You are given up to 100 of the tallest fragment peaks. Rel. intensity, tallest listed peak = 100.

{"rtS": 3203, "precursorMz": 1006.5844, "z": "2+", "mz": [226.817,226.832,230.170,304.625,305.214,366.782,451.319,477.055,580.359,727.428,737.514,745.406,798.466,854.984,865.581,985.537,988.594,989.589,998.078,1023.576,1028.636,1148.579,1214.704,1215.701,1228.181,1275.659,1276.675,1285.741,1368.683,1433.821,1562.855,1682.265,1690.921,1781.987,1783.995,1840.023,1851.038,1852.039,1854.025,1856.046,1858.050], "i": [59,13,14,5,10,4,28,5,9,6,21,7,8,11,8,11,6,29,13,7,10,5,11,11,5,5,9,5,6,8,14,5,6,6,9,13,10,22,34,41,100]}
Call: [TMTpro]-K[TMTpro]QYGEAFEK[TMTpro]
Match probability: 0.99
Could also be: nothing close
Modified residues: a TMTpro tag on the N-terminus, a TMTpro tag on K1 and a TMTpro tag on K9
Calculated monoisotopic mass: 2011.1560 Da
Precursor error: -0.9 ppm
Matched intensity: 24%
Cleavages seen: 7 of 8
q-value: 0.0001
Residues the ladder does not order: G4-E5
Assigned peaks:
305.214: intact tag
451.319: y1
580.359: y2
727.428: y3
737.514: b1
798.466: y4
865.581: b2
998.078: precursor-NH3(2+)
1028.636: b3
1214.704: b5
1215.701: b5+i
1275.659: y8
1285.741: b6

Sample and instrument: The digestion used trypsin. Spectrometer: Orbitrap Fusion Lumos.